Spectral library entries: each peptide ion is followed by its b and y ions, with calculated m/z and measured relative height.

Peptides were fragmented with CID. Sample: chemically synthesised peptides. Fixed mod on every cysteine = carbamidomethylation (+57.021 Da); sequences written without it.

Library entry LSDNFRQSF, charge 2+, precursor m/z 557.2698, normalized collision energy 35
m/z=166.09, I=119 [y1]
m/z=201.12, I=243 [b2]
m/z=253.12, I=293 [y2]
m/z=269.14, I=2 [y4++]
m/z=316.15, I=96 [b3]
m/z=342.68, I=6 [y5++]
m/z=367.19, I=11 [b6++]
m/z=381.18, I=96 [y3]
m/z=399.70, I=63 [y6++]
m/z=430.19, I=132 [b4]
m/z=431.21, I=96 [b7++]
m/z=457.21, I=336 [y7++]
m/z=474.73, I=728 [b8++]
m/z=500.73, I=274 [y8++]
m/z=537.28, I=633 [y4]
m/z=577.26, I=155 [b5]
m/z=684.35, I=364 [y5]
m/z=733.36, I=301 [b6]
m/z=798.39, I=366 [y6]
m/z=861.42, I=437 [b7]
m/z=913.42, I=1000 [y7]
m/z=948.45, I=238 [b8]
m/z=1000.45, I=301 [y8]

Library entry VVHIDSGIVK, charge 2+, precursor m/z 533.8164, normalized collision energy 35
m/z=199.14, I=10 [b2]
m/z=246.18, I=10 [y2]
m/z=252.16, I=1 [y5++]
m/z=326.18, I=1 [b6++]
m/z=336.20, I=100 [b3]
m/z=354.69, I=1 [b7++]
m/z=359.27, I=1 [y3]
m/z=366.22, I=10 [y7++]
m/z=411.23, I=1 [b8++]
m/z=416.29, I=6 [y4]
m/z=434.75, I=1000 [y8++]
m/z=449.29, I=29 [b4]
m/z=484.28, I=73 [y9++]
m/z=503.32, I=53 [y5]
m/z=564.31, I=33 [b5]
m/z=618.35, I=111 [y6]
m/z=651.35, I=3 [b6]
m/z=708.37, I=5 [b7]
m/z=731.43, I=179 [y7]
m/z=821.45, I=29 [b8]
m/z=868.49, I=96 [y8]
m/z=920.52, I=30 [b9]
m/z=967.56, I=2 [y9]

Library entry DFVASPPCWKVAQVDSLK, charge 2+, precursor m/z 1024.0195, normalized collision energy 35
m/z=347.23, I=734 [y3]
m/z=362.17, I=442 [b3]
m/z=433.21, I=348 [b4]
m/z=462.26, I=437 [y4]
m/z=494.30, I=44 [y9++]
m/z=520.24, I=371 [b5]
m/z=561.32, I=411 [y5]
m/z=587.33, I=89 [y10++]
m/z=594.78, I=29 [b10++]
m/z=617.29, I=119 [b6]
m/z=644.31, I=42 [b11++]
m/z=667.35, I=322 [y11++]
m/z=689.38, I=340 [y6]
m/z=714.35, I=84 [b7]
m/z=715.88, I=806 [y12++]
m/z=743.86, I=148 [b13++]
m/z=760.42, I=1000 [y7]
m/z=793.40, I=191 [b14++]
m/z=859.49, I=964 [y8]
m/z=874.38, I=273 [b8]
m/z=892.97, I=193 [y16++]
m/z=894.42, I=330 [b16++]
m/z=987.58, I=902 [y9]